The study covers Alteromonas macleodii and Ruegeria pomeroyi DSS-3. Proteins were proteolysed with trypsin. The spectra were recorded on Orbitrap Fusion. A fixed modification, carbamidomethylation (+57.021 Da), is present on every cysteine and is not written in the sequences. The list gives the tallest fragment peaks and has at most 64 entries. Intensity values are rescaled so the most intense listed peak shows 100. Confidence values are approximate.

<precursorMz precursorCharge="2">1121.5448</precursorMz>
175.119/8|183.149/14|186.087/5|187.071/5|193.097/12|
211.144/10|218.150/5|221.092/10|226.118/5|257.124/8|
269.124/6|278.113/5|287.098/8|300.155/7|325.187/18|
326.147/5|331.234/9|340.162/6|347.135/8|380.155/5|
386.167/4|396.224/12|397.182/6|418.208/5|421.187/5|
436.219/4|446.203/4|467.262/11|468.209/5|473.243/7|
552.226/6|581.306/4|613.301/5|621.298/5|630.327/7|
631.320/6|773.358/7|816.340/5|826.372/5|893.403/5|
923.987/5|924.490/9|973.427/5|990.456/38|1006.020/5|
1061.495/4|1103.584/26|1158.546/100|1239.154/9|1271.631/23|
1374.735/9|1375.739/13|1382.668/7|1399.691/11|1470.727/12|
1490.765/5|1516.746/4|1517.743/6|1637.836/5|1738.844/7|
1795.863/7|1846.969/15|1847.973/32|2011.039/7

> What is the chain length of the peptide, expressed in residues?
21 amino acid residues.

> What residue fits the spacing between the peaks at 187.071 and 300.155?
With a residue mass of 113.084, leucine or isoleucine (L/I) matches the gap of 113.084.

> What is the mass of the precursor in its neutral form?
The expression (m/z − 1.00728) × 2 evaluates to 2241.075 Da.

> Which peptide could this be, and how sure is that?
GELFGPGNAQLPAPPMLMMDR
Probability correct: 0.99

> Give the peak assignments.
175.119 → y1+
421.187 → y3+
552.226 → y4+
893.403 → y7+
990.456 → y8+
1061.495 → y9+
1158.546 → y10+
1271.631 → y11+
1399.691 → y12+
1470.727 → y13+
1738.844 → y16+
1795.863 → y17+
187.071 → b2+
300.155 → b3+
973.427 → y8-NH3+
1382.668 → y12-NH3+
826.372 → b9-NH3+
269.124 → internal PGN
326.147 → internal GPGN
340.162 → internal PGNA
581.306 → internal PGNAQL

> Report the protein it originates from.
3-hydroxyacyl-[acyl-carrier-protein] dehydratase FabA (fabA, Q5LKD7, Ruegeria pomeroyi), residues 19 to 39.

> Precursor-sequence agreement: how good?
Against the calculated m/z of 1121.5445, the error is +0.3 ppm.

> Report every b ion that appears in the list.
b2 and b3.

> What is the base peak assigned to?
m/z 1158.546: y10+, the last 10 residues (PAPPMLMMDR), charge 1+.